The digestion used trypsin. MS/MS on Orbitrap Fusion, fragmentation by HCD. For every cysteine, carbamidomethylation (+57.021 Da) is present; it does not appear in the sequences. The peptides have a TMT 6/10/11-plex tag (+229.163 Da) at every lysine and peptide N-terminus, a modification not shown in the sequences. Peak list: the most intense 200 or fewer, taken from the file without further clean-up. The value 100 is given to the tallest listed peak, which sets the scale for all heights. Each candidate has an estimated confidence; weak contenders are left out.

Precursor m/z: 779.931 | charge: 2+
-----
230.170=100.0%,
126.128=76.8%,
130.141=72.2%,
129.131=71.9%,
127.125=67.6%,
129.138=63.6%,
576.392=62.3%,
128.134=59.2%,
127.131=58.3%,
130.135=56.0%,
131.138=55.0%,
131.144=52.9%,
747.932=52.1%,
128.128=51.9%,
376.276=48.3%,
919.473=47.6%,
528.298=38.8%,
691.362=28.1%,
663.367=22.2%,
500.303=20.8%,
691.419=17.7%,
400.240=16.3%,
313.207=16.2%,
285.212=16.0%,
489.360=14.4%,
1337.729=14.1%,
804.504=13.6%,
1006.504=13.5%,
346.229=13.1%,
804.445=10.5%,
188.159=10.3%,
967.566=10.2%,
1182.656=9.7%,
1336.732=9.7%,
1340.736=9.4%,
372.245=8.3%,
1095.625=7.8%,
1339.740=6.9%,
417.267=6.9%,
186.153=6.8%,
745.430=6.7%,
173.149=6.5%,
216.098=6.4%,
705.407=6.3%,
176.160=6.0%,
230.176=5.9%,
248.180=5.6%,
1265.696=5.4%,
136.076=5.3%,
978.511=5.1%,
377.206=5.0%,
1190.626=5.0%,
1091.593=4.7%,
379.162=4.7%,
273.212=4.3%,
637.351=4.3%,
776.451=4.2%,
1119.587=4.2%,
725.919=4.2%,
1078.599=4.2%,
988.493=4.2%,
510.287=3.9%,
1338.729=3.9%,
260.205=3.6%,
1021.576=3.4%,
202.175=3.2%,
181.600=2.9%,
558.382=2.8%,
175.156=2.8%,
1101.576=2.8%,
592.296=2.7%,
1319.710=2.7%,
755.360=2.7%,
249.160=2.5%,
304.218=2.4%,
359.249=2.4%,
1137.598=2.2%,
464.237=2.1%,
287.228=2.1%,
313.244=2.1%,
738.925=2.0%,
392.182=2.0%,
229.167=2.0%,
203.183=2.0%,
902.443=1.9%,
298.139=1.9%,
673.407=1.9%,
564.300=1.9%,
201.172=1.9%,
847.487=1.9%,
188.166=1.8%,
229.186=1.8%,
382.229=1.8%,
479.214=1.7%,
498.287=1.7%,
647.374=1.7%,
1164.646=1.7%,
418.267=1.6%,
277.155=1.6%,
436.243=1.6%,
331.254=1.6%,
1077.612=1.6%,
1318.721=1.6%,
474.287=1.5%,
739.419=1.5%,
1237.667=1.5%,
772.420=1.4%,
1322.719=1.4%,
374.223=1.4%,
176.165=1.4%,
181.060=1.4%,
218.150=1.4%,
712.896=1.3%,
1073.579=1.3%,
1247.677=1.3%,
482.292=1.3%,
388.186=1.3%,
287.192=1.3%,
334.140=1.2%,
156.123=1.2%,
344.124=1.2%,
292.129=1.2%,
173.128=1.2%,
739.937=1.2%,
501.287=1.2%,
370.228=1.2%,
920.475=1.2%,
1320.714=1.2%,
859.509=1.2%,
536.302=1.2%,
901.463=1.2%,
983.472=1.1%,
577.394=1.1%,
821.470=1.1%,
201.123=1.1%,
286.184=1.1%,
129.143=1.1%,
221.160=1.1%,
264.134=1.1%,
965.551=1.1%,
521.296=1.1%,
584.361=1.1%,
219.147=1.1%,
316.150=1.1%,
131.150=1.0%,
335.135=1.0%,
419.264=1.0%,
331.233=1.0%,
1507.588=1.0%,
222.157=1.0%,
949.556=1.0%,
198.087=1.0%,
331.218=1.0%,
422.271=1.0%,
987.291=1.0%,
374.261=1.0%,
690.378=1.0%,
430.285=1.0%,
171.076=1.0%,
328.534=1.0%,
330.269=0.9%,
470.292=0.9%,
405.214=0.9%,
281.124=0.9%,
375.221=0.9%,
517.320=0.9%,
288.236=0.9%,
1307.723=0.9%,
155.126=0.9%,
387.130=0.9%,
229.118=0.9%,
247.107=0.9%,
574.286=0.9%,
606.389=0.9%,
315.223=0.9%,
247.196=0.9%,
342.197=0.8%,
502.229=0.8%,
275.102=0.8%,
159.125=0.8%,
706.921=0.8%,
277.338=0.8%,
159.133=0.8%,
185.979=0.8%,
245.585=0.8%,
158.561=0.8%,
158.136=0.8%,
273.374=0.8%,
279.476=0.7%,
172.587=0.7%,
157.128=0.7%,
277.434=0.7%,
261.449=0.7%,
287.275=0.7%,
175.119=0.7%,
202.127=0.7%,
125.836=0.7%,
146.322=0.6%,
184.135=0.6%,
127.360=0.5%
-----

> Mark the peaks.
y1 +K at 376.276, y2 +L at 489.360, y3 +S at 576.392, y4 +D at 691.419, y5 +L at 804.504, y6 +Y at 967.566, y7 +Q at 1095.625, y8 +S at 1182.656, b1 +M[Oxidation] at 377.206, b2 +S at 464.237, b3 +Q at 592.296, b4 +Y at 755.360, b6 +LD at 983.472, y1-NH3 at 359.249, y3-H2O at 558.382, y4-H2O at 673.407, y6-H2O at 949.556, y7-H2O at 1077.612, y7-NH3 at 1078.599, y8-H2O at 1164.646, b2-CH4SO at 400.240, b3-CH4SO at 528.298, b3-H2O at 574.286, b4-CH4SO at 691.362, b5-CH4SO at 804.445, b6-CH4SO at 919.473, b7-CH4SO at 1006.504, b8-CH4SO at 1119.587, a2 at 436.243, a3 at 564.300, prec-CH4SO++ at 747.932, int(LDS-H2O) at 298.139, int(LDS) at 316.150, int(SQY) at 379.162, int(YLD) at 392.182, int(QYL) at 405.214, int(YLDS) at 479.214, imm(Y) at 136.076, cleaved tag at 230.170, reporter at 126.128, reporter at 127.125, reporter at 127.131, reporter at 128.128, reporter at 128.134, reporter at 129.131, reporter at 129.138, reporter at 129.143, reporter at 130.135, reporter at 130.141, reporter at 131.138, reporter at 131.144, reporter at 131.150, y3 13C at 577.394, b6-CH4SO 13C at 920.475

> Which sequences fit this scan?
M[Oxidation]SQYLDSLK
ID confidence: near certain, 99%

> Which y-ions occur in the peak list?
y1, y2, y3, y4, y5, y6, y7 and y8.

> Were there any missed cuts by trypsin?
Zero missed sites.

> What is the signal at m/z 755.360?
The peak at m/z 755.360 is the ion b4, which here means the first 4 residues (MSQY), charge 1+.